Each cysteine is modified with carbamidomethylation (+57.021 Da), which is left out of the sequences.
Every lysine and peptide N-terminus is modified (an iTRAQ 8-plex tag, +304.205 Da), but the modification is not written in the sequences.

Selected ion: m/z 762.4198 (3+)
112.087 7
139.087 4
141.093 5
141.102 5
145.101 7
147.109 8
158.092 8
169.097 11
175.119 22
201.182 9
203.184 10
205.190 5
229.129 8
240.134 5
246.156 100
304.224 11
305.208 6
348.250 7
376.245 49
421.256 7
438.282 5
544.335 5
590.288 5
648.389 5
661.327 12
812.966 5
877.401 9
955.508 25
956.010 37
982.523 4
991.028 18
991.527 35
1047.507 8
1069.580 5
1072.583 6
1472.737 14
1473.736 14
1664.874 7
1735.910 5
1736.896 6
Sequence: APAIRPGGTLGLSEAAASDAR (99%)
Formula: C90[13C]7H165N30[15N]O32
Precursor mass error: -2.9 ppm
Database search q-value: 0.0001
Residues the ladder does not order: P2-A3, I4-R5, P6-L10, S13-E14, A16-D19
Fragment assignments:
175.119 y1
246.156 y2
590.288 y6
661.327 y7
877.401 y9
1047.507 y11
1472.737 y16
955.508 y20^2+
376.245 b1
544.335 b3
648.389 b11^2+
812.966 b14^2+
158.092 y1-NH3
229.129 y2-NH3
348.250 a1
141.102 int. PA-CO
169.097 int. PA
438.282 int. PAIR
112.087 imm(R-NH3)
956.010 y20^2+ isotope
1473.736 y16 isotope

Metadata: The sample was sourced from Capra hircus. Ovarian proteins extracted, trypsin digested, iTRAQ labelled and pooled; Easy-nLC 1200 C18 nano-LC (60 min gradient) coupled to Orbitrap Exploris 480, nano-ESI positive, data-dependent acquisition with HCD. Conditions of this sample: strain: Anhui white goat; material: ovary; itraq mix: prepubertal and pubertal ovaries. Protease used: trypsin.